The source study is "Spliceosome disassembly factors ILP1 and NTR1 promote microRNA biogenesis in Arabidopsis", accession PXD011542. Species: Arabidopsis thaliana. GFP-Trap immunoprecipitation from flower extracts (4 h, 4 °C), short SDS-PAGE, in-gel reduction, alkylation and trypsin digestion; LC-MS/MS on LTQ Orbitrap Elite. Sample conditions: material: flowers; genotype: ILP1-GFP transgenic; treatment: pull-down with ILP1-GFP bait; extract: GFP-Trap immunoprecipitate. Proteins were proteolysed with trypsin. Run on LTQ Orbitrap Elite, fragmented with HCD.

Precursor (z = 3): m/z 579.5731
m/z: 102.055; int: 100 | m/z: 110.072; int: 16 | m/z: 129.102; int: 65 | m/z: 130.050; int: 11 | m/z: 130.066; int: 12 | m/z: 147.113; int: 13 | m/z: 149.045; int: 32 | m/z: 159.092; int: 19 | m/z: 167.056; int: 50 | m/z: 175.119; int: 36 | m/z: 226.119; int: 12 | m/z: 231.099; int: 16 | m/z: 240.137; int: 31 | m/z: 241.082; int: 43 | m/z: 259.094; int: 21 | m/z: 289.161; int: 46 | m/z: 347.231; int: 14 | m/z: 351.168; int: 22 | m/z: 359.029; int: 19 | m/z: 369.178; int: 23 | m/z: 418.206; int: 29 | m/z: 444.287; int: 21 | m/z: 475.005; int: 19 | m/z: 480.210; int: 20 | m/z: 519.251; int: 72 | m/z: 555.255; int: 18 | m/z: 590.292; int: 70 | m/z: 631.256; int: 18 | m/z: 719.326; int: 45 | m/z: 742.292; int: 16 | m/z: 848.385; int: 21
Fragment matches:
* 102.055 = a1
* 175.119 = y1
* 231.099 = int. TE
* 240.137 = b2-18
* 241.082 = int. EE-18
* 259.094 = int. EE
* 289.161 = y2
* 351.168 = y6-18^2
* 369.178 = b3-18
* 418.206 = y3
* 480.210 = y8-18^2
* 519.251 = y4
* 590.292 = y5
* 631.256 = b5
* 719.326 = y6
* 742.292 = b6-18
* 848.385 = y7
Best hit: EKEEDEEEEATENR
Conf.: confident
Calculated monoisotopic mass: 1735.7020 Da; Precursor mass error: -2.6 ppm; Matched intensity: 66%; Backbone bonds with an ion: 8 of 13; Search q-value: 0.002; Residues the ladder does not order: E1-D5